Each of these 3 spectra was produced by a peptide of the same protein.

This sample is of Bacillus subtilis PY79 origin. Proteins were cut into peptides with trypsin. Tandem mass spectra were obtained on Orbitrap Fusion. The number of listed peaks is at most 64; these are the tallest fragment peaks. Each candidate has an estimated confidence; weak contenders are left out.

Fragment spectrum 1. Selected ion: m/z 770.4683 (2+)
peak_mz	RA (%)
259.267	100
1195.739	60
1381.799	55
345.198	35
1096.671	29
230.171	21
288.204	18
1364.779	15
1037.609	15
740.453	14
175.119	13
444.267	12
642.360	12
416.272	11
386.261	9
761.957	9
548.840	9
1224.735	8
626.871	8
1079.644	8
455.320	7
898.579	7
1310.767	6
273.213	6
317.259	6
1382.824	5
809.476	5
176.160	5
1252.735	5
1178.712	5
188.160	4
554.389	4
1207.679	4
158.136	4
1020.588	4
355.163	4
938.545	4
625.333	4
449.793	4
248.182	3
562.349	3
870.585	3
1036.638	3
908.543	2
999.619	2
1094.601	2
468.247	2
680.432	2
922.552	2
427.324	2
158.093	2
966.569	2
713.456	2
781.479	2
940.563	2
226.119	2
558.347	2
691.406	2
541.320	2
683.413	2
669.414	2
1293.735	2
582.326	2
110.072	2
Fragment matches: y1 175.119 | y2 288.204 | y5 642.360 | y6 999.619 | y7 1096.671 | y7^2+ 548.840 | y8 1195.739 | b1 345.198 | b2 444.267 | b3 541.320 | b4 898.579 | b4^2+ 449.793 | b6^2+ 562.349 | b7 1252.735 | b7^2+ 626.871 | b8^2+ 683.413 | y1-17 158.093 | y5-17 625.333 | y7-17 1079.644 | y8-17 1178.712 | a2 416.272 | a4 870.585 | a7 1224.735 | precursor-17^2+ 761.957 | int PQ 226.119 | int PQE 355.163 | int PK[TMT6plex]-28 427.324 | int PK[TMT6plex] 455.320 | int PQEI 468.247 | int VPK[TMT6plex] 554.389 | int PK[TMT6plex]PQ 680.432 | int PK[TMT6plex]PQE 809.476 | cleaved tag 230.171
Candidate: [TMT6plex]-DVPK[TMT6plex]PQEIR
Probability: 99%

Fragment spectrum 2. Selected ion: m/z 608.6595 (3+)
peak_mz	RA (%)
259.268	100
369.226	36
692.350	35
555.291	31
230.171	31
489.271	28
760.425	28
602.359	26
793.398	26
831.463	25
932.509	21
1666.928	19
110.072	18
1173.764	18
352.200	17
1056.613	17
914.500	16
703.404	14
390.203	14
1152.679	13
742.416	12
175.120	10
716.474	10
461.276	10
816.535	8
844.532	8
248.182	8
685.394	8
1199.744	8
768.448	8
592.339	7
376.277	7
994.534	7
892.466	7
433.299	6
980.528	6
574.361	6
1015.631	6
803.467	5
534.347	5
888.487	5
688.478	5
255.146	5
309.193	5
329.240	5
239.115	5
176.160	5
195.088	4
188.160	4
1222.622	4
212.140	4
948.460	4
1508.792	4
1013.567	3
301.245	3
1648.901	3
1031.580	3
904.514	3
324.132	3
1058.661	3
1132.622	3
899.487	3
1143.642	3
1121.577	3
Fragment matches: y1 175.120 | y3 369.226 | y5 555.291 | y6 692.350 | y7 793.398 | y8 892.466 | y11 1121.577 | y12 1222.622 | b1 390.203 | b2 489.271 | b3 602.359 | b4 703.404 | b5 760.425 | b6 831.463 | b7 932.509 | b8 1031.580 | b9 1132.622 | y2-17 255.146 | y3-17 352.200 | b4-18 685.394 | b5-18 742.416 | b7-18 914.500 | b8-18 1013.567 | a2 461.276 | a3 574.361 | a6 803.467 | a7 904.514 | int HG 195.088 | int TH 239.115 | int HGE 324.132 | immonium H 110.072 | cleaved tag 230.171
Candidate: [TMT6plex]-C[Carbamidomethyl]VITGATVTHGEPPR
Probability: 99%

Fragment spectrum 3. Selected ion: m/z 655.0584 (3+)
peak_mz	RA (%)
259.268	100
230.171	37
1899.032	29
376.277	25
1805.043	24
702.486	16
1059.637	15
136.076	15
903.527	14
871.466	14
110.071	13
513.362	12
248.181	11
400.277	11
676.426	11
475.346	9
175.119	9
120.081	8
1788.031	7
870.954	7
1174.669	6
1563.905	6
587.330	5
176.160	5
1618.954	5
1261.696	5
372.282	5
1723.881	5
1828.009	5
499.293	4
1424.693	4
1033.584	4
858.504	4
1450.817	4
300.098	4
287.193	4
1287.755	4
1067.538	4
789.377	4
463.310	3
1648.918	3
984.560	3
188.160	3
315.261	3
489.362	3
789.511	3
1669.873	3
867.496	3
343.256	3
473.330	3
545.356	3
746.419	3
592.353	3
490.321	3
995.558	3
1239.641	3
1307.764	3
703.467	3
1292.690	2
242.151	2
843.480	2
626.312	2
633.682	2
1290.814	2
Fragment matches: y1 175.119 | y4 702.486 | y7 1059.637 | y8 1174.669 | y9 1287.755 | y10 1450.817 | y11 1563.905 | b1 287.193 | b2 400.277 | b3 513.362 | b4 676.426 | b5 789.511 | b7 1033.584 | b9 1261.696 | b10 1618.954 | a2 372.282 | immonium Y 136.076 | cleaved tag 230.171
Candidate: [TMT6plex]-GIIYIDEIDK[TMT6plex]VAR
Probability: 99%

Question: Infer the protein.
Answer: ATP-dependent Clp protease ATP-binding subunit ClpX (clpX, P50866).

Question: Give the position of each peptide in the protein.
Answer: DVPKPQEIR (60-68), GIIYIDEIDKVAR (176-188), CVITGATVTHGEPPR (390-404).

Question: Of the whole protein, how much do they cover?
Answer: 9% coverage, from 37 of 420 residues.